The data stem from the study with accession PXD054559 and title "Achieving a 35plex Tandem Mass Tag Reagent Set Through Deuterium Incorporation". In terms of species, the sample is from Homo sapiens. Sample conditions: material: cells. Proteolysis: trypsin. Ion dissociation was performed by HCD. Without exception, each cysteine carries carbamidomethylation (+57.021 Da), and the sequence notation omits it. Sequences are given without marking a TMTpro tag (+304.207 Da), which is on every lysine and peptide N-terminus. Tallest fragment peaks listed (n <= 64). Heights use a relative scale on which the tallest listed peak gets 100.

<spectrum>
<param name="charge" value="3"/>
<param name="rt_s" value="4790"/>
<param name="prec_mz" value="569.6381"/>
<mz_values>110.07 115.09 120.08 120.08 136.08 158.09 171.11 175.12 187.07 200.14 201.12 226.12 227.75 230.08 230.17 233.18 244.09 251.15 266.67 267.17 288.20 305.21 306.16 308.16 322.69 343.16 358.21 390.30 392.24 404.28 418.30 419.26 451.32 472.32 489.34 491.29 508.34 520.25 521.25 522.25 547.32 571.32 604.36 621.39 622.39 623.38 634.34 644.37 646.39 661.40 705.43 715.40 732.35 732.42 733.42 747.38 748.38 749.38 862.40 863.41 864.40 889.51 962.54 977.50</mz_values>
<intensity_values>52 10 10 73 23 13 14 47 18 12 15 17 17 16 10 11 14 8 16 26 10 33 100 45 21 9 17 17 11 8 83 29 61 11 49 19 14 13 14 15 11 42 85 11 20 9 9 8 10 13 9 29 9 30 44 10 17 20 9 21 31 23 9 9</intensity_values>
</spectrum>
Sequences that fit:
#1 IADQLDNIVDMR [near certain]
Elemental formula: C66[13C]7H124N18[15N]2O24S | Explained intensity: 33% | Bonds covered: 9 of 11 | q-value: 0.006 | Protein match: DNA polymerase epsilon catalytic subunit A (POLE, Q07864) | Residues: 211-222
Interpreted peaks: 158.09 y1-NH3; 175.12 y1; 305.21 whole tag; 306.16 y2; 343.16 int(LDN); 390.30 a1; 418.30 b1; 489.34 b2; 520.25 y4; 604.36 b3; 732.42 b4; 747.38 y6; 862.40 y7